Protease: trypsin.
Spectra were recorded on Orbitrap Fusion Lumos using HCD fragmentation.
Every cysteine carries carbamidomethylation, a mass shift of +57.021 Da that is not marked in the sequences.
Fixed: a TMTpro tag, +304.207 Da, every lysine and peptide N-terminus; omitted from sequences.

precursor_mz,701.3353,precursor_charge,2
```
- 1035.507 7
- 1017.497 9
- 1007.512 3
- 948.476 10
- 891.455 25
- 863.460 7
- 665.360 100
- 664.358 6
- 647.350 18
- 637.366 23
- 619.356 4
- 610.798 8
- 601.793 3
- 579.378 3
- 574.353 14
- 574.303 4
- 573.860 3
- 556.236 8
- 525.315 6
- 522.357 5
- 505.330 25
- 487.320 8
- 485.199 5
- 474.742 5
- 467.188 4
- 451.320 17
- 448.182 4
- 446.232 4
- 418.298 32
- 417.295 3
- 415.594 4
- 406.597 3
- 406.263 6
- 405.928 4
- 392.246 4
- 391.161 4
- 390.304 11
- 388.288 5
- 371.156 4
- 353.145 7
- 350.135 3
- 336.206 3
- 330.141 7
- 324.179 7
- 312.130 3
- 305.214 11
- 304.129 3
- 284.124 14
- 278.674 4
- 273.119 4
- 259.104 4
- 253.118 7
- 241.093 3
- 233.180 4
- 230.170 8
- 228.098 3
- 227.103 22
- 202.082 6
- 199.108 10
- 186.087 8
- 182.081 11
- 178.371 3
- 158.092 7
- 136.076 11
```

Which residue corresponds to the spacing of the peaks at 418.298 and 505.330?
Gap 87.032: serine (S), residue mass 87.032.

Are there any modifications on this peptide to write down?
No, none to report.

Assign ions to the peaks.
136.076 Imm-Y; 158.092 int. NA-CO; 182.081 y1; 186.087 int. NA; 199.108 int. PE-CO; 202.082 int. SN; 227.103 int. PE; 241.093 int. GSN-H2O; 253.118 y2; 259.104 int. GSN; 273.119 int. SNA; 284.124 int. PEG; 305.214 tag ion; 330.141 int. GSNA; 350.135 y3-NH3; 371.156 int. PEGS; 390.304 a1; 418.298 b1; 485.199 int. PEGSN; 487.320 b2-H2O; 505.330 b2; 556.236 int. PEGSNA; 637.366 a3; 647.350 b3-H2O; 665.360 b3; 863.460 a5; 891.455 b5; 948.476 b6; 1007.512 a7; 1017.497 b7-H2O; 1035.507 b7

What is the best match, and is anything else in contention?
ISCPEGSNAY (99%)

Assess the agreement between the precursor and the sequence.
theoretical_mz=701.3356; error=-0.4 ppm.

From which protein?
Lithostathine-1 (Reg1, P43137), residues 33 to 42.